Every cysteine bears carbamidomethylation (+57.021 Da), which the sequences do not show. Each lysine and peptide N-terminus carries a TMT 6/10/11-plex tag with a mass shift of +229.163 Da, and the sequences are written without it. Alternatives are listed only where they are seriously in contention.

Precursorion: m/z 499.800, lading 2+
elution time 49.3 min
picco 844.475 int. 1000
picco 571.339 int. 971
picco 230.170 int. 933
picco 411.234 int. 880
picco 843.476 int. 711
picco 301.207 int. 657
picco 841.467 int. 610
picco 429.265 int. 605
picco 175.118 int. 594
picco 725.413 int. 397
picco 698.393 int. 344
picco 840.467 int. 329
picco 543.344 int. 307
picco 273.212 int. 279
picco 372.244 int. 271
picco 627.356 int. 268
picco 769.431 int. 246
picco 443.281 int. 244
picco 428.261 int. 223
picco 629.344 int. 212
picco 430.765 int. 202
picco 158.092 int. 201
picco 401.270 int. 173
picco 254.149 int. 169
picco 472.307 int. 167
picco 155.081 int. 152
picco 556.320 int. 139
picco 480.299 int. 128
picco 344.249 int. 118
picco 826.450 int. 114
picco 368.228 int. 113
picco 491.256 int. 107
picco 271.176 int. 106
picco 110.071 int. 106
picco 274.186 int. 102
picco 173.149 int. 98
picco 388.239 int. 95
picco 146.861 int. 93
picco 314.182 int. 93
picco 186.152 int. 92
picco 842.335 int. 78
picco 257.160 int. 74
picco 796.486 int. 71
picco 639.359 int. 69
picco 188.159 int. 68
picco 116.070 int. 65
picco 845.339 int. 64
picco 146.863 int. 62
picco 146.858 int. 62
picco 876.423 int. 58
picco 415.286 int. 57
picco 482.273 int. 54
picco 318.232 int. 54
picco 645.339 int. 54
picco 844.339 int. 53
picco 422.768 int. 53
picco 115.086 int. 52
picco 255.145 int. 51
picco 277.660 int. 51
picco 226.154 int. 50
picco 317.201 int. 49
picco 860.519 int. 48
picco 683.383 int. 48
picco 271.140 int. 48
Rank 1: AAAGAPGVR (very high, 99%)
Molecular formula: C40[13C]4H76N13[15N]O12 | Cleavages seen: 6 of 8 | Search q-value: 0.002 | Organism: Homo sapiens
Annotation: 155.081 internal-PG, 158.092 y(1)-NH3, 175.118 y(1), 230.170 cleaved tag, 254.149 internal-PGV, 257.160 y(2)-NH3, 271.140 internal-AAGA, 273.212 a(1), 274.186 y(2), 301.207 b(1), 314.182 y(7)^2, 344.249 a(2), 372.244 b(2), 411.234 y(4)-NH3, 415.286 a(3), 428.261 y(4), 443.281 b(3), 482.273 y(5)-NH3, 543.344 a(5), 556.320 y(6), 571.339 b(5), 627.356 y(7), 698.393 y(8), 725.413 b(7)

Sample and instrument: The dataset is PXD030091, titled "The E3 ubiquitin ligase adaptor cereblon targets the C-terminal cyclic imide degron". The study covers Homo sapiens and Bos taurus. Conditions of this sample: strain: MM.1S; material: cells. Peptides were produced with trypsin as the protease. Instrument and fragmentation method: Orbitrap Fusion Lumos, HCD.